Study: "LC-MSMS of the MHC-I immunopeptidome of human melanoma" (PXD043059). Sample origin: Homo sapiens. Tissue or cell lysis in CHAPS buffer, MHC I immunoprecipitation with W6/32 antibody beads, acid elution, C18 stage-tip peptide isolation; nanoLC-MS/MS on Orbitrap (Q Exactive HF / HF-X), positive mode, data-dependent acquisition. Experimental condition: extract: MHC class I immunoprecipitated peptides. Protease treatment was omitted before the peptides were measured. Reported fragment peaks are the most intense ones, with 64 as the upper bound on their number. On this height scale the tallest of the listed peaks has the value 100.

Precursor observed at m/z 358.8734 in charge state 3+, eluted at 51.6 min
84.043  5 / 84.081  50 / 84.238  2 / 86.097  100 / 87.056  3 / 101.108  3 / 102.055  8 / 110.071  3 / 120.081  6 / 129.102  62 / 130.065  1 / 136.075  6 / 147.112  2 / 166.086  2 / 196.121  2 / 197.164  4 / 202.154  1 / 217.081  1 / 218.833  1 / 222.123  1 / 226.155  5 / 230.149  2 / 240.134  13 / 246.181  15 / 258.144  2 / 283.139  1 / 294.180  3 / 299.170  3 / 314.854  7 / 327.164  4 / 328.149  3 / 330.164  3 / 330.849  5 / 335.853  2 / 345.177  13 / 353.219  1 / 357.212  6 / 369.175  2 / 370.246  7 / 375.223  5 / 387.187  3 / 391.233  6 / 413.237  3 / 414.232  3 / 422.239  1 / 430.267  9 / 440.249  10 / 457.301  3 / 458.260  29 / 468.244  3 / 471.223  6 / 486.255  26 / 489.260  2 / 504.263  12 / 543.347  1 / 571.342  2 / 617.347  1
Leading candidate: KTDLLEEKV
Conf.: very high, 99%
Modifications: none | Chemical formula: C47H83N11O17 | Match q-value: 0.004 | Species: Homo sapiens | Observed mass: 1073.598 Da | Order not shown by the fragments: K1-T2, K8-V9
Peak assignments: imm E-H2O (84.043), imm K-NH3 (84.081), imm L/I (86.097), a1 (101.108), imm E (102.055), a2 (202.154), internal-TD (217.081), b2 (230.149), internal-EK-H2O (240.134), y2 (246.181), internal-EK (258.144), b3-H2O (327.164), b3-NH3 (328.149), internal-TDL (330.164), b3 (345.177), y3-H2O (357.212), internal-EEK-H2O (369.175), y3 (375.223), internal-EEK (387.187), y7-H2O 2+ (414.232), a4 (430.267), b4-H2O (440.249), b4 (458.260), y4-H2O (486.255), y4 (504.263), a5 (543.347), b5 (571.342), y5 (617.347)